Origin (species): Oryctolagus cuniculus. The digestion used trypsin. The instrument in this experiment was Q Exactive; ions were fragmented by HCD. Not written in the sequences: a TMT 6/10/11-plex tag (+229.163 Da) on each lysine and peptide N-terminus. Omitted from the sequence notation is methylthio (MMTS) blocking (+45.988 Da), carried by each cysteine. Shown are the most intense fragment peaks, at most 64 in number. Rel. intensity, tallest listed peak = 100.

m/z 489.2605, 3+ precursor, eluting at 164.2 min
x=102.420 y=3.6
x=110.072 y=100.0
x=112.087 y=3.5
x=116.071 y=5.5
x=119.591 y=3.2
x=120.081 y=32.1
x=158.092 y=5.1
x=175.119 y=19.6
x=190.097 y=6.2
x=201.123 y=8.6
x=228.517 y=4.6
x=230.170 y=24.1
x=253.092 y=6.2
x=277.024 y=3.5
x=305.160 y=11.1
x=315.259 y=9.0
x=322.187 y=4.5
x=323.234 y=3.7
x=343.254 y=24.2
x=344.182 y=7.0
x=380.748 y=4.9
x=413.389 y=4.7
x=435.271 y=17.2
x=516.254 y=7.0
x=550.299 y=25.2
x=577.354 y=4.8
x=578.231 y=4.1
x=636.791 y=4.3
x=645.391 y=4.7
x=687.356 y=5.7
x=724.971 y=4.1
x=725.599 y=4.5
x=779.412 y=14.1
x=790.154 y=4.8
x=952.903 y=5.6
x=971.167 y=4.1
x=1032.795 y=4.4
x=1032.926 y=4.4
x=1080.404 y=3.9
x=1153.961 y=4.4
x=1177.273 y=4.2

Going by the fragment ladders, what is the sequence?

The neutral mass calculated from the precursor m/z 489.2605 and charge 3+ is 1464.760 Da.

y-ion ladder, read starting at the C-terminus, from H2O plus a proton (19.018):
y1 175.119: +156.101 = R
y2 322.187: +147.068 = F
y3 435.271: +113.084 = L/I
y4 550.299: +115.028 = D
y5 687.356: +137.057 = H
Step from the last y ion to MH+: 778.41 = a gap that this step does not resolve

The b series goes from the N-terminus, and its starting value is a proton (1.007):
b1 343.254: +342.247 = L/I with the terminal +229.16
b3 577.354: +234.100 = a gap consistent with A + Y, or F + S, or H + P
b5 779.412: +202.058 = a gap consistent with A + M, or D + S

Together the steps give L<gap 234.100><gap 202.058>HDLFR, with each open stretch written as its mass. Read L as L or I.

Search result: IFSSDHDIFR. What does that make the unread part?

FS accounts for the 234.100 gap (calc. 234.100).
SD accounts for the 202.058 gap (calc. 202.059).
Peptide mass: 1464.756 Da (calculated).

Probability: 99%
Assigned peaks: 110.07 = immonium H, 120.08 = immonium F, 550.30 = y4, 343.25 = b1, 230.17 = intact tag, 175.12 = y1, 435.27 = y3, 779.41 = b5, 305.16 = y2-NH3, 315.26 = a1, 344.18 = y5^2+, 516.25 = b7^2+, 253.09 = int DH, 687.36 = y5, 158.09 = y1-NH3, 577.35 = b3, 322.19 = y2, 112.09 = immonium R-NH3